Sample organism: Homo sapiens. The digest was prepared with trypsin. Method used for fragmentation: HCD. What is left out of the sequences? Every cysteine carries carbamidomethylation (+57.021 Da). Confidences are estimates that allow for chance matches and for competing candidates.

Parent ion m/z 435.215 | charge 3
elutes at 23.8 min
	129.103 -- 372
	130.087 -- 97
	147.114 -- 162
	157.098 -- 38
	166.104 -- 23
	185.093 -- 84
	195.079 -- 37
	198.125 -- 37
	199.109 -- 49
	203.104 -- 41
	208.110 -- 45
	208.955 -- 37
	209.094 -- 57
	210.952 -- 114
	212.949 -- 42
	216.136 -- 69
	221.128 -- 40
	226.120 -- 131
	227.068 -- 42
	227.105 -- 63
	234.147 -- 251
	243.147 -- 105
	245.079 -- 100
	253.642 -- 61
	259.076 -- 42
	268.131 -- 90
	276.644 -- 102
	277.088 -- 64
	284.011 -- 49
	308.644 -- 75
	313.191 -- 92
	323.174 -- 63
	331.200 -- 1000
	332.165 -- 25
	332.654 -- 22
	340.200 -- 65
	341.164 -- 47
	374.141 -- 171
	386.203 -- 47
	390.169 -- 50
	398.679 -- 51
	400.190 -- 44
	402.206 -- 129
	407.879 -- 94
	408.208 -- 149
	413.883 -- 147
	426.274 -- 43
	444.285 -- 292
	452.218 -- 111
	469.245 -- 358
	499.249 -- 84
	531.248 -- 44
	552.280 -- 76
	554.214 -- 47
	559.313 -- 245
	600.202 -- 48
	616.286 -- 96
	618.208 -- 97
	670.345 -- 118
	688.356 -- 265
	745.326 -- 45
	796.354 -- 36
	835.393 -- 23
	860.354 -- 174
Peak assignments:
147.114	y1 +K
234.147	y2 +S
331.200	y3 +P
166.104	y3(2+)
444.285	y4 +L
559.313	y5 +D
688.356	y6 +E
835.393	y7 +M(ox)
531.248	y9(2+) +PE
243.147	b2 +KN
340.200	b3 +P
469.245	b4 +E
616.286	b5 +M(ox)
308.644	b5(2+)
745.326	b6 +E
860.354	b7 +D
129.103	y1-18
130.087	y1-17
216.136	y2-18
313.191	y3-18
157.098	y3-18(2+)
426.274	y4-18
670.345	y6-18
499.249	y9-64(2+)
226.120	b2-17
323.174	b3-17
452.218	b4-17
552.280	b5-64
796.354	b7-64
413.883	precursor-64(3+)
185.093	int. PS
199.109	int. PE-28
209.094	int. PE-18
227.068	int. ED-18
227.105	int. PE
245.079	int. ED
259.076	int. EM(ox)-18
277.088	int. EM(ox)
374.141	int. PEM(ox)
618.208	int. PEM(ox)ED
Proposed peptides:
* KNPEM(ox)EDLPSK, probability 99%
Modifications: oxidation on M5; Formula: C54H90N14O21S; Bond coverage: 9 of 10; Protein's organism: Homo sapiens; Residues the ladder does not order: K1-N2